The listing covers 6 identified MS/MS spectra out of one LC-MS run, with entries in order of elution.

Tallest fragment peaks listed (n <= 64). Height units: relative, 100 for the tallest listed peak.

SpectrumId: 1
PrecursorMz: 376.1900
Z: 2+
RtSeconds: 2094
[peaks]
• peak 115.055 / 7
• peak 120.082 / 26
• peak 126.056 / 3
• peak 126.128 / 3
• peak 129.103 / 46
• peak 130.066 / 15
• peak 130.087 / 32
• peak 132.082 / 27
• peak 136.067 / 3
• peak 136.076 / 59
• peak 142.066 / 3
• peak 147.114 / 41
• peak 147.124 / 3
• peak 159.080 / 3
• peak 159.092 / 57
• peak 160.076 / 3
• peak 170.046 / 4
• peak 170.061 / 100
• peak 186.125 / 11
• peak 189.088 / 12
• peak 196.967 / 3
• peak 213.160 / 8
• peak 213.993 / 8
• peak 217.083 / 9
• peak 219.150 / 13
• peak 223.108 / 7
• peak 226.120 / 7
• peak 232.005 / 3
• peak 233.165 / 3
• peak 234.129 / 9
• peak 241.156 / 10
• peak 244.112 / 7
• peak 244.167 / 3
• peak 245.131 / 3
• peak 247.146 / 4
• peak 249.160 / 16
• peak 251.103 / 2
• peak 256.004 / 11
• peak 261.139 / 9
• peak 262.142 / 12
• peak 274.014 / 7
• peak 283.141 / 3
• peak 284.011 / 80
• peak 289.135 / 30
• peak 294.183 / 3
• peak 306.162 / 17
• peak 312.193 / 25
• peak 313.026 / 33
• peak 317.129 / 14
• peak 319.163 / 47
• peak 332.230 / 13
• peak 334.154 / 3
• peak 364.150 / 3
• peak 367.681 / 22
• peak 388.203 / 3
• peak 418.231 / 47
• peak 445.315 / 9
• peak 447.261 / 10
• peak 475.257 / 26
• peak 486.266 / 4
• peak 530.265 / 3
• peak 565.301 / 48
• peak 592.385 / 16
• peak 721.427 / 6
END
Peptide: WFVGDK
Confidence in the match: probable, 90%
Order not shown by the fragments: none
Matched peaks: {"y1": 147.11, "y2": 262.14, "y3": 319.16, "y4": 418.23, "y5": 565.30, "b2": 334.15, "y1-H2O": 129.10, "y1-NH3": 130.09, "a2": 306.16, "prec-NH3 2+": 367.68, "immonium F": 120.08, "immonium W": 159.09}

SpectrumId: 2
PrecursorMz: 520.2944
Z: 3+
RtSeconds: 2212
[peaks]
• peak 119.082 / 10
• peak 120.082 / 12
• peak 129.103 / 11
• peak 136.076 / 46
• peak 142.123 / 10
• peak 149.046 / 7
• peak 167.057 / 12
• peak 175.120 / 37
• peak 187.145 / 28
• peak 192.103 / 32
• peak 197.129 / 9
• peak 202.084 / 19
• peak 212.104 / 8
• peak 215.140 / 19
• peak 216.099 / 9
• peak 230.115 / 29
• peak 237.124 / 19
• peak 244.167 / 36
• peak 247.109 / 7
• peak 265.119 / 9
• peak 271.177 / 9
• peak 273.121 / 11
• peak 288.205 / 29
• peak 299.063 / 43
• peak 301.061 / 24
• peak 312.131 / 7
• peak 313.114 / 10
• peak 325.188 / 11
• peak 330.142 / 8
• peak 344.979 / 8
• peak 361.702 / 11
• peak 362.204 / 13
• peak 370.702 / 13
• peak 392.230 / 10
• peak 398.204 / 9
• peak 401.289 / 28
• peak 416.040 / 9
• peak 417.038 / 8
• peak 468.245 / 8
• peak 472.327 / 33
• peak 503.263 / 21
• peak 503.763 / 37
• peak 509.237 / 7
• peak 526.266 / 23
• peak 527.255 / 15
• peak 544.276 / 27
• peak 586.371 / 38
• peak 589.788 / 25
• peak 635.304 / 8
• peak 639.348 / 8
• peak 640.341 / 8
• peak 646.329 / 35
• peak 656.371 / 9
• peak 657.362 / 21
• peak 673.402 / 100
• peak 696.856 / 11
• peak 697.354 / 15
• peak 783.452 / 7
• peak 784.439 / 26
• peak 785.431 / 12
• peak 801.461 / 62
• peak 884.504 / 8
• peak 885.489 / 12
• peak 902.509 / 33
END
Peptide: DGKN(deam)KITQSNAILR
Confidence in the match: secure, 99%
Order not shown by the fragments: D1-K5
Matched peaks: {"y1": 175.12, "y2": 288.21, "y3": 401.29, "y4": 472.33, "y5": 586.37, "y6": 673.40, "y7": 801.46, "y8": 902.51, "b5": 544.28, "b6": 657.36, "y2-NH3": 271.18, "y6-NH3": 656.37, "y7-H2O": 783.45, "y7-NH3": 784.44, "y7-H2O 2+": 392.23, "y8-H2O": 884.50, "y8-NH3": 885.49, "b5-H2O": 526.27, "b6-H2O": 639.35, "b7-H2O 2+": 370.70, "internal IT-CO": 187.15, "internal IT-H2O": 197.13, "internal SN": 202.08, "internal TQ-H2O": 212.10, "internal IT": 215.14, "internal QS": 216.10, "internal TQ": 230.12, "internal SNA": 273.12, "internal QSN-H2O": 312.13, "internal QSN": 330.14}

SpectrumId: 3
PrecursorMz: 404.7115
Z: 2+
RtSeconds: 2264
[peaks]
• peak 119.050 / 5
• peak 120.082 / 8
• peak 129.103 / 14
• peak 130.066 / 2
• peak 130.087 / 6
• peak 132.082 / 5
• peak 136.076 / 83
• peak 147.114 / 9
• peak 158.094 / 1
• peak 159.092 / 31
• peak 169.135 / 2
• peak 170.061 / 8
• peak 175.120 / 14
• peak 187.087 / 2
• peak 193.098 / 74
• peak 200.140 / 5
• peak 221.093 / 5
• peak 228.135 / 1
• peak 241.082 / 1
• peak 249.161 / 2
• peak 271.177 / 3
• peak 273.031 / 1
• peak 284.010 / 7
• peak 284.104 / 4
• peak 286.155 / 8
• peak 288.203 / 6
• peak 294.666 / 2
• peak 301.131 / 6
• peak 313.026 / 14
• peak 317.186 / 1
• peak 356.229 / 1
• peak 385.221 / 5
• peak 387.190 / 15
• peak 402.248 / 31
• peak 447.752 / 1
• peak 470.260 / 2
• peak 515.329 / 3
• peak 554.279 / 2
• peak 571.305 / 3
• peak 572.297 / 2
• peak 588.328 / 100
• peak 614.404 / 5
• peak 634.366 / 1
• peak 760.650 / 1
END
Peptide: GYWNIR
Confidence in the match: probable, 90%
Order not shown by the fragments: G1-Y2
Matched peaks: {"y1": 175.12, "y2": 288.20, "y3": 402.25, "y4": 588.33, "y4 2+": 294.67, "b2": 221.09, "y1-NH3": 158.09, "y2-NH3": 271.18, "y3-NH3": 385.22, "y4-NH3": 571.31, "y4-NH3 2+": 286.16, "a2": 193.10, "internal NI-CO": 200.14, "internal NI": 228.14, "internal WN": 301.13, "immonium Y": 136.08, "immonium W": 159.09}

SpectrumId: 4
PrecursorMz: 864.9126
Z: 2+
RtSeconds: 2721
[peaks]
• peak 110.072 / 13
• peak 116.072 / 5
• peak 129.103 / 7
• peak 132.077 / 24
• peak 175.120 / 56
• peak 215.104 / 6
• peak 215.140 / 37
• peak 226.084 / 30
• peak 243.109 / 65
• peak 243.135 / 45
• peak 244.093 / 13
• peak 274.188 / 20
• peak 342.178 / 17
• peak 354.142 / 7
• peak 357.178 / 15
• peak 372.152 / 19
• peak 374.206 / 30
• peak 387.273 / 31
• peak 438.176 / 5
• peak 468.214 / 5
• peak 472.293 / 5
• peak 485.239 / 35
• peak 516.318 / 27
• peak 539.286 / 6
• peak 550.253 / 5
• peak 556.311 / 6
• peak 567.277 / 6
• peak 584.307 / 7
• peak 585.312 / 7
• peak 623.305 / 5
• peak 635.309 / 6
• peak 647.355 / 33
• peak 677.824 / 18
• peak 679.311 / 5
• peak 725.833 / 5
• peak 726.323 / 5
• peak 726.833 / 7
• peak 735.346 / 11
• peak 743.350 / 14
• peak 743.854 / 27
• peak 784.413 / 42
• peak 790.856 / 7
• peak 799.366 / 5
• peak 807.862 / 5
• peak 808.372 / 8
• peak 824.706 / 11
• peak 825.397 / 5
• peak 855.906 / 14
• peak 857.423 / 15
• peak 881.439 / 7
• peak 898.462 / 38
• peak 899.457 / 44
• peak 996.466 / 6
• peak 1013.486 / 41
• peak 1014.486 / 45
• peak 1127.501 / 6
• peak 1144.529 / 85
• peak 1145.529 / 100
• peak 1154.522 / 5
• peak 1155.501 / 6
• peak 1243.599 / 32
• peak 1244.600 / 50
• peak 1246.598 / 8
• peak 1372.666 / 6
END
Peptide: LENQVMDNHMELVR selected as M+1
Confidence in the match: probable, 85%
Order not shown by the fragments: L1-E2
Matched peaks: {"y1": 175.12, "y2": 274.19, "y3": 387.27, "y4": 516.32, "y5": 647.36, "y6": 784.41, "y7": 898.46, "y8": 1013.49, "y9": 1144.53, "y10": 1243.60, "y12 2+": 743.35, "b2": 243.14, "b3": 357.18, "b4": 485.24, "b5": 584.31, "y7-NH3": 881.44, "y8-NH3": 996.47, "y9-NH3": 1127.50, "y11-NH3 2+": 677.82, "y13-NH3 2+": 799.37, "b4-NH3": 468.21, "b5-NH3": 567.28, "a2": 215.14, "a5": 556.31, "prec-NH3 2+": 855.91, "internal EN-H2O": 226.08, "internal NQ": 243.11, "internal EN": 244.09, "internal NQV": 342.18, "internal ENQ-H2O": 354.14, "internal ENQ": 372.15, "immonium H": 110.07, "b5 iso1": 585.31, "y12 2+ iso1": 743.85, "y8 iso1": 1014.49, "y9 iso1": 1145.53, "y10 iso1": 1244.60}

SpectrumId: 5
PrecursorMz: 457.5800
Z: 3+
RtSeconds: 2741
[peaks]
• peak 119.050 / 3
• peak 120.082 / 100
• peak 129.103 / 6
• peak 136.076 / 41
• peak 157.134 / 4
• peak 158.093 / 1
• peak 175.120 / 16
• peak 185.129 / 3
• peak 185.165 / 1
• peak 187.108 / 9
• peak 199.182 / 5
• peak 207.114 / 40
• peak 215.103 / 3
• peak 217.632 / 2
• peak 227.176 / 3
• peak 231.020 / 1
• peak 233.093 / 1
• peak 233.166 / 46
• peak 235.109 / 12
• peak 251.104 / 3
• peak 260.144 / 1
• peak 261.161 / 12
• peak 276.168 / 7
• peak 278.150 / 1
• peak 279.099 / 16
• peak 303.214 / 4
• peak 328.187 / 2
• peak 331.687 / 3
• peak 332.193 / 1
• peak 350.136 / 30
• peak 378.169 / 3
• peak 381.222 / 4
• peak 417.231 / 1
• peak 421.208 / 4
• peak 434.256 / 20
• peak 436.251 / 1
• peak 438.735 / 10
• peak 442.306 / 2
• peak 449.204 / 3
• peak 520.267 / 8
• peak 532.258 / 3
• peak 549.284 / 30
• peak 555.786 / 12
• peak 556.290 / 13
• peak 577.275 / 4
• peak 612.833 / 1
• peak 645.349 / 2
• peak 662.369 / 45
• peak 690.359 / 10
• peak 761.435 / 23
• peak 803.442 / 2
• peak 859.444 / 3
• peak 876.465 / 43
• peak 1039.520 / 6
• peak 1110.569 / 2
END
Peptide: FLAYDVLDMKR
Confidence in the match: secure, 99%
Order not shown by the fragments: F1-L2
Matched peaks: {"y1": 175.12, "y2": 303.21, "y3": 434.26, "y3 2+": 217.63, "y4": 549.28, "y5": 662.37, "y5 2+": 331.69, "y6": 761.44, "y6 2+": 381.22, "y7": 876.47, "y7 2+": 438.74, "y8": 1039.52, "y8 2+": 520.27, "y9": 1110.57, "y9 2+": 555.79, "b2": 261.16, "y1-NH3": 158.09, "y3-NH3": 417.23, "y4-NH3": 532.26, "y7-NH3": 859.44, "a2": 233.17, "internal LA-CO": 157.13, "internal LA": 185.13, "internal DV-CO": 187.11, "internal AY-CO": 207.11, "internal DV": 215.10, "internal AY": 235.11, "internal YD-CO": 251.10, "internal MK": 260.14, "internal YD": 279.10, "internal DVL": 328.19, "internal AYD": 350.14, "internal YDV": 378.17, "internal AYDV": 449.20, "immonium F": 120.08, "immonium Y": 136.08, "y9 2+ iso1": 556.29}

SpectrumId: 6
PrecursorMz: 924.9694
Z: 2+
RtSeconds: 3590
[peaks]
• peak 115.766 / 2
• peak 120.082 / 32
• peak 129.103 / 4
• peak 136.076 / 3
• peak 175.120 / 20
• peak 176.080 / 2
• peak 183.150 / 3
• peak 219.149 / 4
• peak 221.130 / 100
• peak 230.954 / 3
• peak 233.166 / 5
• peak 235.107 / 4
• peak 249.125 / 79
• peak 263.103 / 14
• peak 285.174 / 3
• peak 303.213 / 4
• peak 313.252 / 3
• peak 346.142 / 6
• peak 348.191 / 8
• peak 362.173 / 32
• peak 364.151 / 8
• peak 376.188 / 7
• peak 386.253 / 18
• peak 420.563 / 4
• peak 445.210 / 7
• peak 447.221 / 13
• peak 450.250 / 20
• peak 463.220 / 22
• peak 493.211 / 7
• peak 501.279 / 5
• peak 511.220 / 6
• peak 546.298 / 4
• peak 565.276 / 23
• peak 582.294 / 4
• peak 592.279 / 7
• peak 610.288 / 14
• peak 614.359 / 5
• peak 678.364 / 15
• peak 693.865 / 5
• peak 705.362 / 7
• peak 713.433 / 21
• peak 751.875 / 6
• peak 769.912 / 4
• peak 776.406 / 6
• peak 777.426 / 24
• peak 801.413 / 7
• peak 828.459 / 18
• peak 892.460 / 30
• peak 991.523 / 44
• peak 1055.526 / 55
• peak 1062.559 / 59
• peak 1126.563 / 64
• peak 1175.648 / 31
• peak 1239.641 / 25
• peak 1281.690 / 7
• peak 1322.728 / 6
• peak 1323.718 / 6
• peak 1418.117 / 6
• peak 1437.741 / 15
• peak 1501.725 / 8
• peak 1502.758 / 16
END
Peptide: TFVDFLAYDVLDM(ox)KR
Confidence in the match: secure, 99%
Order not shown by the fragments: T1-F2
Matched peaks: {"y1": 175.12, "y2": 303.21, "y3": 450.25, "y4": 565.28, "y5": 678.36, "y6": 777.43, "y7": 892.46, "y8": 1055.53, "y9": 1126.56, "y10": 1239.64, "y11 2+": 693.87, "y12": 1501.73, "b2": 249.13, "b3": 348.19, "b4": 463.22, "b5": 610.29, "y3-CH4SO": 386.25, "y4-CH4SO": 501.28, "y6-CH4SO": 713.43, "y7-CH4SO": 828.46, "y8-CH4SO": 991.52, "y9-CH4SO": 1062.56, "y10-CH4SO": 1175.65, "y12-CH4SO": 1437.74, "b4-H2O": 445.21, "b5-H2O": 592.28, "b6-H2O": 705.36, "b7-H2O": 776.41, "a2": 221.13, "a5": 582.29, "internal AY": 235.11, "internal DF": 263.10, "internal FVD": 362.17, "internal DFL": 376.19, "immonium F": 120.08, "immonium Y": 136.08}

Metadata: Species of origin: Homo sapiens. The spectra were recorded with HCD fragmentation.